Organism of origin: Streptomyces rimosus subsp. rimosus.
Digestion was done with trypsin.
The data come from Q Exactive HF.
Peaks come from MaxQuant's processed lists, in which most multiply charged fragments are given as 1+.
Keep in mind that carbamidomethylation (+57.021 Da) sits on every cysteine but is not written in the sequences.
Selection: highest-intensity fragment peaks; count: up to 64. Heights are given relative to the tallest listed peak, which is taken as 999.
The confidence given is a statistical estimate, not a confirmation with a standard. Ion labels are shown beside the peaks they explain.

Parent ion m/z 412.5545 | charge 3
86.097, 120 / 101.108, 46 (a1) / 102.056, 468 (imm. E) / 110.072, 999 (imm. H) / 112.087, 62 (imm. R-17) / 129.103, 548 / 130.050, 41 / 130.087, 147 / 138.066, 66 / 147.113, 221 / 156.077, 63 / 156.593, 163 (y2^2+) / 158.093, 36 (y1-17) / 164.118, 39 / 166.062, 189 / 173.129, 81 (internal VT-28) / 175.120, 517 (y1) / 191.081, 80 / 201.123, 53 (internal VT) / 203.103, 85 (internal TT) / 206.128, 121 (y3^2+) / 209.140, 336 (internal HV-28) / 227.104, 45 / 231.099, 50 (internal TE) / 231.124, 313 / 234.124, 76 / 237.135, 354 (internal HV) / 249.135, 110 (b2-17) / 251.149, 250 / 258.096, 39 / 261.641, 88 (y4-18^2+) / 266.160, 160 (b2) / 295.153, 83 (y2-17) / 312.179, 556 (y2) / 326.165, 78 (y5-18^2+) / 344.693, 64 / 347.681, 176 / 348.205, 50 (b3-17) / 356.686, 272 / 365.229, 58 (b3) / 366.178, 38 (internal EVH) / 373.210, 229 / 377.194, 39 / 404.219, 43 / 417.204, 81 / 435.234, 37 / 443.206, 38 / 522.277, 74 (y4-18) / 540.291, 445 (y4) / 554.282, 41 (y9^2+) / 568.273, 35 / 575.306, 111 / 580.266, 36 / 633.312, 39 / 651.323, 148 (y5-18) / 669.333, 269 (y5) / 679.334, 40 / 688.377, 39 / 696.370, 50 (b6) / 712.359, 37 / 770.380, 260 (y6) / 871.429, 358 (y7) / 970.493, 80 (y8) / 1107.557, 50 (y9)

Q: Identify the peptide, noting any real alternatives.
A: KHVTTEEVHR (confidence 0.99)

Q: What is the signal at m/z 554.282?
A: The m/z 554.282 peak is y9^2+, meaning the last 9 residues (HVTTEEVHR), charge 2+.